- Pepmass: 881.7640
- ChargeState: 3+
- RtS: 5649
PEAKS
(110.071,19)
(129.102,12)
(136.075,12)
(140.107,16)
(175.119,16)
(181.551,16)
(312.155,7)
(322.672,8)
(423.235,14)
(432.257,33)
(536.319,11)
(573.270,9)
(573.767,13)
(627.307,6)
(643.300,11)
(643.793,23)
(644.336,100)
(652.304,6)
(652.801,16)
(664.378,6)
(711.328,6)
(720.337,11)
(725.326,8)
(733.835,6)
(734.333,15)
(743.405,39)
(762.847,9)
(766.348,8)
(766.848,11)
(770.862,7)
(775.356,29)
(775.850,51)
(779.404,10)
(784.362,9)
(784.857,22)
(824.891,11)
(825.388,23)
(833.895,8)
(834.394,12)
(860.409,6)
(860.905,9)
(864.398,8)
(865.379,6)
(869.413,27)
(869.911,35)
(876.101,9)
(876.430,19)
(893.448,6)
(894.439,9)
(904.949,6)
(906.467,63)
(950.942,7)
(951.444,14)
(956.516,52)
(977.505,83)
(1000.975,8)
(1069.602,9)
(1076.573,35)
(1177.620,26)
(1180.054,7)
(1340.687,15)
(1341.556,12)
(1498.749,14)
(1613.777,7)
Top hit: [Propionyl]-KTHIQDNHDGTYTVAYVPDVTGR
Estimated confidence: 0.45
Could also be: K[Propionyl]THIQDNHDGTYTVAYVPDVTGR 0.30; anything else 0.25
The site of the modification is ambiguous.
Fragment ions, assuming the first: 110.071 = imm H, 136.075 = imm Y, 175.119 = y1, 312.155 = int VPD, 322.672 = y6^2, 423.235 = b3, 432.257 = y4, 536.319 = b4, 573.270 = b9^2, 627.307 = y6-17, 643.300 = b11-18^2, 643.793 = b11-17^2, 644.336 = y6, 652.304 = b11^2, 664.378 = b5, 725.326 = b12-17^2, 733.835 = b12^2, 743.405 = y7, 775.356 = b13-18^2, 775.850 = b13-17^2, 779.404 = b6, 784.362 = b13^2, 824.891 = b14-18^2, 825.388 = b14-17^2, 833.895 = b14^2, 834.394 = b14^2 M+1, 860.409 = b15-18^2, 860.905 = b15-17^2, 869.413 = b15^2, 869.911 = b15^2 M+1, 893.448 = b7, 906.467 = y8, 950.942 = b16^2, 951.444 = b16^2 M+1, 977.505 = y9, 1076.573 = y10, 1177.620 = y11, 1340.687 = y12, 1498.749 = y14, 1613.777 = y15

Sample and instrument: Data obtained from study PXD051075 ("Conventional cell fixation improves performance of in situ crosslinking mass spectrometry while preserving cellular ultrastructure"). Species listed for the study: Escherichia coli and Homo sapiens. Recorded for this sample: strain: A549; material: cells; treatment: 4% formaldehyde fixation; dose: 1 mM labeling reagent; time: 30 min labeling; medium: Ham's F-12K with 10% FBS. The peptides come from proteins digested with trypsin. Instrument: Orbitrap Eclipse (fragmentation by HCD).